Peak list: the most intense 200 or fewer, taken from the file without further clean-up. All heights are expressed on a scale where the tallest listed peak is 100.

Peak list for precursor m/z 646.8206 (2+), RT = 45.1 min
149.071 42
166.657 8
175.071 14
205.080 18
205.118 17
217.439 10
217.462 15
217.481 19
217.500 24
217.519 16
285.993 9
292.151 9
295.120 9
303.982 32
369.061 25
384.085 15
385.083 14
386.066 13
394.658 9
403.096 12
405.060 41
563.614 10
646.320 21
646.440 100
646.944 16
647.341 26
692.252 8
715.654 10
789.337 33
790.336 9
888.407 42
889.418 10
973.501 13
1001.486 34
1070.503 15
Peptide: ERESTGEVLSSV
Confidence in the match: high, 90%
Mods: none; Calculated mass: 1291.6256 Da; Precursor mass error: +0.8 ppm; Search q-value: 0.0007; Protein: Aquaporin-4 (aqp4, A0AB13A8Z8); Residues: 309-320; Species: Danio rerio; Neutral mass: 1291.627 Da; Stretches of unproven order: E1-E7, S11-V12
Peaks accounted for: 888.407 b8, 1001.486 b9, 789.337 b7, 205.118 y2, 1070.503 b10-H2O, 973.501 a9, 889.418 b8 iso1, 292.151 y3, 790.336 b7 iso1

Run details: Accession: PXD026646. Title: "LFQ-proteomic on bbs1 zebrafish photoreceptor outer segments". Sample origin: Danio rerio. The proteins underwent trypsin digestion. Instrument: Q Exactive HF, HCD.